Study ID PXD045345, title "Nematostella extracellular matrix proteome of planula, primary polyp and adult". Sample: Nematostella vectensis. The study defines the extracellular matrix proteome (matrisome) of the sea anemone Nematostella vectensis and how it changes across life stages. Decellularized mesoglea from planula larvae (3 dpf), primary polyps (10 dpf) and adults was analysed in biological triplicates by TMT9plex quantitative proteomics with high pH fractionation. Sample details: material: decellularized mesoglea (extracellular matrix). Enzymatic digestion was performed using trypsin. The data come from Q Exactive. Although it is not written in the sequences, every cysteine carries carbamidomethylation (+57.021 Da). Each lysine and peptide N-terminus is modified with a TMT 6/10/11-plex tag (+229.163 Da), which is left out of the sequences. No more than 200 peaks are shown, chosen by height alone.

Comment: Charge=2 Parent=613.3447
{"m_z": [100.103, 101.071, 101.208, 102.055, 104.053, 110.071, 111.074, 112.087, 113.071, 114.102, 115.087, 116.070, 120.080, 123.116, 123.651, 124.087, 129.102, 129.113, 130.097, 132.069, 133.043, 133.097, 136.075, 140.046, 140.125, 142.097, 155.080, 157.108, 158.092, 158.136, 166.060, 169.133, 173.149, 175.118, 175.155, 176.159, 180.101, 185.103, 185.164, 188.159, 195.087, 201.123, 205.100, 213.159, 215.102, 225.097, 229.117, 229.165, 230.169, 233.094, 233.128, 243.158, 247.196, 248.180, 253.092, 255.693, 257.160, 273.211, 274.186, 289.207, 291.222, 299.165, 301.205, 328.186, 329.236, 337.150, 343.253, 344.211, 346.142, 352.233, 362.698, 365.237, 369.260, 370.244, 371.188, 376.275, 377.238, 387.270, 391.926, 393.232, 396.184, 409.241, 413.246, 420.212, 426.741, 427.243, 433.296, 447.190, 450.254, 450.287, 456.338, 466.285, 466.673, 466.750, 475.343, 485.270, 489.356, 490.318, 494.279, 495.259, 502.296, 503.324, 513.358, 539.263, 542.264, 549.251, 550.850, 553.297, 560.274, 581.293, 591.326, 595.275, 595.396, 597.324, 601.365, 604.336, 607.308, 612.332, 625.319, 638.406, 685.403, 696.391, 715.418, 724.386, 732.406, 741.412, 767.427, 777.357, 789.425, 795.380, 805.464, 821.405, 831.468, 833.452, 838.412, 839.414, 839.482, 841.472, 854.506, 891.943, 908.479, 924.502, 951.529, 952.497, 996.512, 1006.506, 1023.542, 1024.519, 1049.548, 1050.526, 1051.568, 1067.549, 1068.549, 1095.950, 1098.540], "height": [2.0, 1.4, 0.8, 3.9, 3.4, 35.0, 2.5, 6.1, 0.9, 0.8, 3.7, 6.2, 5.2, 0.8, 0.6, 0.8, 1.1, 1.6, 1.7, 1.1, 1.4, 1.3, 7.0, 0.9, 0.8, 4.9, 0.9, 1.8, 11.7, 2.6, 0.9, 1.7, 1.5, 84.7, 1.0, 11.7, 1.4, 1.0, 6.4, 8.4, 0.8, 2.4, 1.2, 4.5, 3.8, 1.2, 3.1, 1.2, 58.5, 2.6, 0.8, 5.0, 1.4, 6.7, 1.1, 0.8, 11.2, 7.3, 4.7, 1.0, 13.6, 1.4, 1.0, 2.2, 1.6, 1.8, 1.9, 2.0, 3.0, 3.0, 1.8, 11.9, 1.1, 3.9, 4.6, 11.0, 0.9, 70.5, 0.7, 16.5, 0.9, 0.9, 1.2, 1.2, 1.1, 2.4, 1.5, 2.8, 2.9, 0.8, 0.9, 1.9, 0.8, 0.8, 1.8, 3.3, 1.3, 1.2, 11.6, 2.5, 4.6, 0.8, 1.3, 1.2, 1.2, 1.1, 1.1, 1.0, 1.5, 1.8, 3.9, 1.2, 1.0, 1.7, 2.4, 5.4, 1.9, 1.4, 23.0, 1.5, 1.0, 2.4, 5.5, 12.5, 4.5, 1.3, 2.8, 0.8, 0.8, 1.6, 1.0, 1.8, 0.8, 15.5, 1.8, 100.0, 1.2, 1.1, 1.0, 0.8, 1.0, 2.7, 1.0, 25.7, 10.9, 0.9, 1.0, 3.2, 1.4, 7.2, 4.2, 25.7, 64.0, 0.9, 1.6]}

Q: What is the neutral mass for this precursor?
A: Result 1224.675 Da; calc: (m/z − 1.00728) × 2.

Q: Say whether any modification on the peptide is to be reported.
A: Negative.

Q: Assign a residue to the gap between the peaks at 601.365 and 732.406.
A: The two peaks differ by 131.041; this matches methionine (M), residue mass 131.040.

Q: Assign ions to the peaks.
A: [(839.414, "b5"), (175.118, "y1"), (387.270, "y3"), (230.169, "cleaved tag"), (952.497, "b6"), (625.319, "b3"), (393.232, "b1"), (833.452, "y7"), (724.386, "b4"), (365.237, "a1"), (158.092, "y1-NH3"), (494.279, "b2"), (257.160, "y2-NH3"), (136.075, "imm(Y)"), (185.164, "internal-LV-CO"), (112.087, "imm(R-NH3)"), (604.336, "prec-H2O^2"), (274.186, "y2"), (502.296, "y4"), (213.159, "internal-LV"), (732.406, "y6"), (1051.568, "b7"), (370.244, "y3-NH3"), (215.102, "internal-VD"), (104.053, "imm(M)"), (485.270, "y4-NH3"), (229.117, "internal-DL"), (346.142, "internal-MVD"), (447.190, "internal-TMVD"), (924.502, "a6"), (233.094, "internal-TM"), (601.365, "y5"), (696.391, "a4"), (201.123, "internal-DL-CO"), (328.186, "internal-VDL"), (607.308, "b3-H2O"), (466.285, "a2"), (821.405, "b5-H2O"), (157.108, "y1-H2O"), (597.324, "a3"), (129.113, "imm(R)"), (205.100, "internal-TM-CO"), (369.260, "y3-H2O")]

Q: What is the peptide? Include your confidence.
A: YTMVDLVR - almost certain

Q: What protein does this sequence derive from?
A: Major facilitator superfamily (MFS) profile domain-containing protein (NEMVEDRAFT_v1g206126, A7S3A2), residues 255 to 262.